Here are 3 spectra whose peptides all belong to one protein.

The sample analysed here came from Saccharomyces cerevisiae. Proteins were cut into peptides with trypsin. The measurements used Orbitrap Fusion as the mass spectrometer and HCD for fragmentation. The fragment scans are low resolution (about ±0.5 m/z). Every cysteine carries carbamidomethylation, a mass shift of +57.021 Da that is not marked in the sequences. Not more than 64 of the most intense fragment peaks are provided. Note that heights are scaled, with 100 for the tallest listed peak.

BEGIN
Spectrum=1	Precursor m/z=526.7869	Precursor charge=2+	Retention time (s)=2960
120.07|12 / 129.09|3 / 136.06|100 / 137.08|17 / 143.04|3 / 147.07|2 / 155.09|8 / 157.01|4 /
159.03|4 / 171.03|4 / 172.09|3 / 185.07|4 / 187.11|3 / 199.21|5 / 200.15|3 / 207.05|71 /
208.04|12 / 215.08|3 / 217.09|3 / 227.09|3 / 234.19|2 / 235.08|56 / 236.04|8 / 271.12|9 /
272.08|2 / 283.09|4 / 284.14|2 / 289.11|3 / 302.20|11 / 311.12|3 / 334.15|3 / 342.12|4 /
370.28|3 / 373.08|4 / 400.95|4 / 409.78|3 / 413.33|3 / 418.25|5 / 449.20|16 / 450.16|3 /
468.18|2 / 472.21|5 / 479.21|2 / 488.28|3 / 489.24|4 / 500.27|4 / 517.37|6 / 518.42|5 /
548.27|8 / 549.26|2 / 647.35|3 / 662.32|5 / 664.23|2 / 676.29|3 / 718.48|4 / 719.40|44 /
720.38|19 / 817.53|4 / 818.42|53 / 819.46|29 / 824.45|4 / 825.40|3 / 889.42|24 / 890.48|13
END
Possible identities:
* YAVGNVFFK[+8.0142] - firm, 99%
Peak assignments:
mz,ion
120.07,F immonium
155.09,y1
207.05,a2
217.09,b2-H2O
235.08,b2
302.20,y2
334.15,b3
373.08,b4-H2O
449.20,y3
450.16,y3 M+1
548.27,y4
549.26,y4 M+1
662.32,y5
719.40,y6
720.38,y6 M+1
818.42,y7
819.46,y7 M+1
889.42,y8
890.48,y8 M+1

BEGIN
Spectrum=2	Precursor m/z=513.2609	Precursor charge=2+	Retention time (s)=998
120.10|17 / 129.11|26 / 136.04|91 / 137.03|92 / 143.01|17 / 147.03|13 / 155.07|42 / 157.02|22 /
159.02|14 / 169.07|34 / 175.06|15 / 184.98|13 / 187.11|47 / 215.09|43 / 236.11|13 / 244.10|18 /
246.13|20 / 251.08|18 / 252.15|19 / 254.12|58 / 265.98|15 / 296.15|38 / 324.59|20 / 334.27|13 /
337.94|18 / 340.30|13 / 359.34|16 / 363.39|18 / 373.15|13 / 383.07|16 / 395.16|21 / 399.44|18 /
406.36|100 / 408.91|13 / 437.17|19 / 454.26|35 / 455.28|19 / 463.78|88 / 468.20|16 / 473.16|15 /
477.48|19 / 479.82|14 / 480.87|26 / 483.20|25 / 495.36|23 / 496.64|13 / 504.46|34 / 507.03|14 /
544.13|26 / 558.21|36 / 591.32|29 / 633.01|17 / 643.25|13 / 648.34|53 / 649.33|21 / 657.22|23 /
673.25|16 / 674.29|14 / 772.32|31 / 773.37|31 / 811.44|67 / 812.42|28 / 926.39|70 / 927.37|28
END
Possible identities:
* VDYGHAEVK[+8.0142] - firm, 99%
Peak assignments:
mz,ion
136.04,Y immonium
137.03,y1-H2O
155.07,y1
187.11,a2
215.09,b2
236.11,y2-H2O
254.12,y2
296.15,y5^2
406.36,y7^2
454.26,y4
463.78,y8^2
504.46,p-H2O^2
591.32,y5
643.25,b6
648.34,y6
649.33,y6 M+1
772.32,b7
811.44,y7
812.42,y7 M+1
926.39,y8
927.37,y8 M+1

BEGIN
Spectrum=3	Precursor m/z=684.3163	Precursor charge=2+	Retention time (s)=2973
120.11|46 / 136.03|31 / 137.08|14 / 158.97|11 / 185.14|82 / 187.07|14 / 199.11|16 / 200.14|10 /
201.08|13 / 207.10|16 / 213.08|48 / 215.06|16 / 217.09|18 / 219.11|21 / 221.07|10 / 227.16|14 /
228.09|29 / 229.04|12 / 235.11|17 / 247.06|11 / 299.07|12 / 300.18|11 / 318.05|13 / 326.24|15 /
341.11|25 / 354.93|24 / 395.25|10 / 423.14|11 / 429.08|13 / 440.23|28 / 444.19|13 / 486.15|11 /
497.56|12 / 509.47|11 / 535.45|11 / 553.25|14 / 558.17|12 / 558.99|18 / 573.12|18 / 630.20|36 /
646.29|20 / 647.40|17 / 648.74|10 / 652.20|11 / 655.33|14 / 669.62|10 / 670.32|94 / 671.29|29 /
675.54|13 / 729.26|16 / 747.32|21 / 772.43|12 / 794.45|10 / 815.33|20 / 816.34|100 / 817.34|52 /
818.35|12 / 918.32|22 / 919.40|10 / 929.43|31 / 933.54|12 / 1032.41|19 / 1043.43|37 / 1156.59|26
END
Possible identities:
* FSTNTFPSWDR[+10.0083] - firm, 99%
Peak assignments:
mz,ion
158.97,W immonium
185.14,y1
207.10,a2
217.09,b2-H2O
235.11,b2
318.05,b3-H2O
486.15,y3
573.12,y4
670.32,y5
671.29,y5 M+1
675.54,p-H2O^2
817.34,y6
818.35,y6 M+1
918.32,y7
919.40,y7 M+1
1032.41,y8

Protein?
Glutamate synthase [NADH] (GLT1, Q12680).